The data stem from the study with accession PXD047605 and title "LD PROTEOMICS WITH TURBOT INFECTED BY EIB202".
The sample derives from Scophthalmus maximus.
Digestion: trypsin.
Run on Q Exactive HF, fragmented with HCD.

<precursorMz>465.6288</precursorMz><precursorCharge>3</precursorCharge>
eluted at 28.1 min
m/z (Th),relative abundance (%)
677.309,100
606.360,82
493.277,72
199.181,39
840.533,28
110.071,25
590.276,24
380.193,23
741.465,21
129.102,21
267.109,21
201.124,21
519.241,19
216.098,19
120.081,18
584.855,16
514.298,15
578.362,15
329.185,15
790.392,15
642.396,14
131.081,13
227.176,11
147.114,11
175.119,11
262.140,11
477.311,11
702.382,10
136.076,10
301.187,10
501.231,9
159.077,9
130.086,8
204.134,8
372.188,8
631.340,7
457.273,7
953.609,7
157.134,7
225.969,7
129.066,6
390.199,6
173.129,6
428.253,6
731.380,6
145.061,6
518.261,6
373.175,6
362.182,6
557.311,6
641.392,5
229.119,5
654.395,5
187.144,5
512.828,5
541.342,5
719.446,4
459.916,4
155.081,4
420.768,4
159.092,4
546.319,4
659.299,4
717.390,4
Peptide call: ILSGAIVVK[+57.0215]PNVK
Confidence in the match: 0.55
Could also be: n/a
Annotated peaks:
- y1-18, 129.102
- y1-17, 130.086
- y1, 147.114
- a2, 199.181
- int SGA, 216.098
- b2, 227.176
- int LSGA, 329.185
- y7(2+), 420.768
- y4, 457.273
- y8(2+), 477.311
- y9(2+), 512.828
- y10(2+), 541.342
- y11(2+), 584.855
- y12(2+), 641.392
- y5, 642.396
- y6, 741.465
- y7, 840.533
- y8, 953.609